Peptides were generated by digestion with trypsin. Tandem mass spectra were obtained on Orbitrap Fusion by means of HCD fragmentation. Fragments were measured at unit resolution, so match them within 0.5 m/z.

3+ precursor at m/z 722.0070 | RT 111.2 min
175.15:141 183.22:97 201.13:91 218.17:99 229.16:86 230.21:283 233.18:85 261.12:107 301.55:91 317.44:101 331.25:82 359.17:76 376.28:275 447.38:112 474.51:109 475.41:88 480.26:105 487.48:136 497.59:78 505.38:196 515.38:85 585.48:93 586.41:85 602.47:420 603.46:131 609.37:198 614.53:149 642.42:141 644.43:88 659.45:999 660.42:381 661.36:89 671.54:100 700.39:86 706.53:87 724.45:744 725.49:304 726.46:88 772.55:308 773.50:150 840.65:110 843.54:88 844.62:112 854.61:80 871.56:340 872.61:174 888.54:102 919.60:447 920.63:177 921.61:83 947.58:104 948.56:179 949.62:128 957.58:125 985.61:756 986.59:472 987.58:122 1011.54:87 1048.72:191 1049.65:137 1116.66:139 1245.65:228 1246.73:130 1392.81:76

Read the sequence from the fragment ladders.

The neutral mass is 2162.999 Da for the 3+ precursor at m/z 722.0070.

The y ions, taken from the C-terminus, build up from water plus a proton (19.018):
y1 175.15: +156.13 = R
y ion 505.38: +330.23 = a stretch of undetermined residues
y ion 602.47: +97.09 = P
y ion 659.45: +56.98 = G
y ion 772.55: +113.10 = L/I
y ion 919.60: +147.05 = F
y ion 1048.72: +129.12 = E
The last y ion falls 1115.29 short of MH+, which corresponds to a stretch of undetermined residues

Stepping through the b ions from the N-terminus, beginning from a proton (1.007):
b1 317.44: +316.43 = S with the terminal +229.16
b2 480.26: +162.82 = Y
b3 609.37: +129.11 = E
b4 724.45: +115.08 = D
b5 871.56: +147.11 = F
b6 985.61: +114.05 = N
b7 1116.66: +131.05 = M
b8 1245.65: +128.99 = E
b9 1392.81: +147.16 = F

So far the sequence reads (tmt)-SYEDFNMEFLGP{330.23}R, with masses in place of the unread parts. I and L are not distinguished.

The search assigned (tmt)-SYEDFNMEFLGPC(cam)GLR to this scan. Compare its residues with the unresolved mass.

C(cam)GL weighs 330.136, for the gap of 330.23.
The whole peptide comes to 2162.997 Da, against 2162.999 measured.

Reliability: 99%
Annotated peaks:
659.45	y6
985.61	b6
724.45	b4
986.59	b6 isotope
919.60	y8
602.47	y5
660.42	y6 isotope
871.56	b5
772.55	y7
725.49	b4 isotope
1245.65	b8
609.37	b3
505.38	y4
1048.72	y9
920.63	y8 isotope
872.61	b5 isotope
773.50	y7 isotope
614.53	b8-H2O^2
175.15	y1
642.42	y6-NH3
1116.66	b7
1049.65	y9 isotope
603.46	y5 isotope
1246.73	b8 isotope
957.58	a6
480.26	b2
317.44	b1
706.53	b4-H2O
1392.81	b9